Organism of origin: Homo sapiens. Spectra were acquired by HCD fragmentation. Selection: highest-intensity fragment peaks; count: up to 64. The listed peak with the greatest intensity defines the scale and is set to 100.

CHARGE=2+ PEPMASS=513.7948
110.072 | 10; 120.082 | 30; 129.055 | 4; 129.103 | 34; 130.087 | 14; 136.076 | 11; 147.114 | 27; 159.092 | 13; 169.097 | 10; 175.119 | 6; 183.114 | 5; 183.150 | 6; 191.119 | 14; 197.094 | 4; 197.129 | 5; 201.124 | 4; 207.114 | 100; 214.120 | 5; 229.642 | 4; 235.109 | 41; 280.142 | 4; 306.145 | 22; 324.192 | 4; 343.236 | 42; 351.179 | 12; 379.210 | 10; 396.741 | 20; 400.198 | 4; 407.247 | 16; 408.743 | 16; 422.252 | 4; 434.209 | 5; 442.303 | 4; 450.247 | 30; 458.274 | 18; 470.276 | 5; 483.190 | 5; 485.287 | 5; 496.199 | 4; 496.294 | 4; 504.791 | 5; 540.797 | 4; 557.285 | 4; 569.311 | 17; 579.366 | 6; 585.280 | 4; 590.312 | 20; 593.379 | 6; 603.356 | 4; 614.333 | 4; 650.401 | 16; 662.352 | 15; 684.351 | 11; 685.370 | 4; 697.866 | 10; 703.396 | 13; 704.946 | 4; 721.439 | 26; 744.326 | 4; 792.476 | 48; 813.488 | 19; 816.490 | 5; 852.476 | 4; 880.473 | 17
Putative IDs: {"SFAAAHVPVK": "confident"}
Modified residues: none
Chemical formula: C48H75N13O12
Calculated monoisotopic mass: 1025.5658 Da
Mass error: +9.0 ppm
Intensity explained: 62%
Cleavages seen: 8 of 9
Protein: Ectonucleoside triphosphate diphosphohydrolase 7 (ENTPD7, Q9NQZ7)
Residues whose order the peaks leave open: P8-V9
Matched peaks:
- y1, 147.114
- y3, 343.236
- y4, 442.303
- y5, 579.366
- y6, 650.401
- y7, 721.439
- y8, 792.476
- y8 2+, 396.741
- y9 2+, 470.276
- b2, 235.109
- b3, 306.145
- b6, 585.280
- b7, 684.351
- b9, 880.473
- y1-H2O, 129.103
- y1-NH3, 130.087
- a2, 207.114
- a6, 557.285
- a9, 852.476
- p-H2O 2+, 504.791
- int. VP, 197.129
- int. AAA, 214.120
- int. AAH, 280.142
- int. AAAH, 351.179
- int. AAHV, 379.210
- imm(H), 110.072
- imm(F), 120.082